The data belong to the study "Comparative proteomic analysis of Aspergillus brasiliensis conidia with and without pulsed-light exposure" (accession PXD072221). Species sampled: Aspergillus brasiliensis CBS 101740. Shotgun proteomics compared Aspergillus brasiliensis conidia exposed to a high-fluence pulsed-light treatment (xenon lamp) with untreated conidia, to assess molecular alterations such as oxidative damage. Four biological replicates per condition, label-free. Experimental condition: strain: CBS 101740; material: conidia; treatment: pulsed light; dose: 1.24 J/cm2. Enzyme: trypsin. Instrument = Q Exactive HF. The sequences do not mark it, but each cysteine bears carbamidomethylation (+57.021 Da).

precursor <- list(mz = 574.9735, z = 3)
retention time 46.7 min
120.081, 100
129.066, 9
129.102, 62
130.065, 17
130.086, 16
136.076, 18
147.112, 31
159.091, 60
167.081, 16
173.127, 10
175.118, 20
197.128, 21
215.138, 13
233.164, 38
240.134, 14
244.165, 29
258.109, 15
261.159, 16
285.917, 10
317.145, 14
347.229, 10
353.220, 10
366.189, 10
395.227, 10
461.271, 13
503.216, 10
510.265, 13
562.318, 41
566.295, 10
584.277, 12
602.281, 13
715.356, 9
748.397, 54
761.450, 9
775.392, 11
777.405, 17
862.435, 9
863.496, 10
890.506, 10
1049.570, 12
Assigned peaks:
  147.112 y1
  347.229 y3
  461.271 y4
  562.318 y5
  748.397 y6
  261.159 b2
  775.392 b6
  862.435 b7
  129.102 y1-18
  130.086 y1-17
  366.189 y6-17^2
  233.164 a2
  258.109 internal EQ
  317.145 internal TNT
  120.081 immonium F
  159.091 immonium W
Best hit: FLKEQESLWTNTVK - 0.99
Modifications: none
Precursor mass error: -0.1 ppm
Cleavages seen: 8 of 13
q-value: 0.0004
Precursor neutral mass: 1721.899 Da
Stretches of unproven order: F1-L2, K3-E6, T12-V13